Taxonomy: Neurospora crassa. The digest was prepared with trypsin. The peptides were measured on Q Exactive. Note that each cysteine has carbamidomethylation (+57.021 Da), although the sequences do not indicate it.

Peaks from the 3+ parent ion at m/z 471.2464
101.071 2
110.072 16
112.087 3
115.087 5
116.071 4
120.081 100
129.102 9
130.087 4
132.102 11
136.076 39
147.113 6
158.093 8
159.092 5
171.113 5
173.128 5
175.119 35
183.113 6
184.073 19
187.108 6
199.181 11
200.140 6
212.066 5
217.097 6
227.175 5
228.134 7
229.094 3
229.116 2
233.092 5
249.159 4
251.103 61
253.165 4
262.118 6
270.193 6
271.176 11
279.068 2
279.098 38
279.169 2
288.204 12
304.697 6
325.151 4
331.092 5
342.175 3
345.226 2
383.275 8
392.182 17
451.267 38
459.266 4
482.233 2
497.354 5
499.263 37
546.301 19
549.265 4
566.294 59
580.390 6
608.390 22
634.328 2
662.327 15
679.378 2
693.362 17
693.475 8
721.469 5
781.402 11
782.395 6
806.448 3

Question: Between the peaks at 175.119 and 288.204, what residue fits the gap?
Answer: A residue mass of 113.084, that of leucine or isoleucine (L/I), matches the observed gap of 113.085.

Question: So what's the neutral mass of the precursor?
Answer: In daltons, 1410.717, from (m/z − 1.00728) × 3.

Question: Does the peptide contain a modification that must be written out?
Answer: No modification to report.

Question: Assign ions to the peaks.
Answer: 175.12 -> y_1 | 288.20 -> y_2 | 451.27 -> y_3 | 566.29 -> y_4 | 679.38 -> y_5 | 279.10 -> b_2 | 392.18 -> b_3 | 158.09 -> y_1-NH3 | 270.19 -> y_2-H2O | 271.18 -> y_2-NH3 | 549.27 -> y_4-NH3 | 251.10 -> a_2 | 199.18 -> int. IL-CO | 200.14 -> int. LN-CO | 227.18 -> int. IL | 228.13 -> int. LN | 229.09 -> int. NN | 342.18 -> int. LNN | 112.09 -> immonium R-NH3 | 136.08 -> immonium Y

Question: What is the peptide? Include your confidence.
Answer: DYILNNIDYLR
Confidence in the match: 99%

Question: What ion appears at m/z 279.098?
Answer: Peak at m/z 279.098, assigned b_2: the first 2 residues (DY), charge 1+.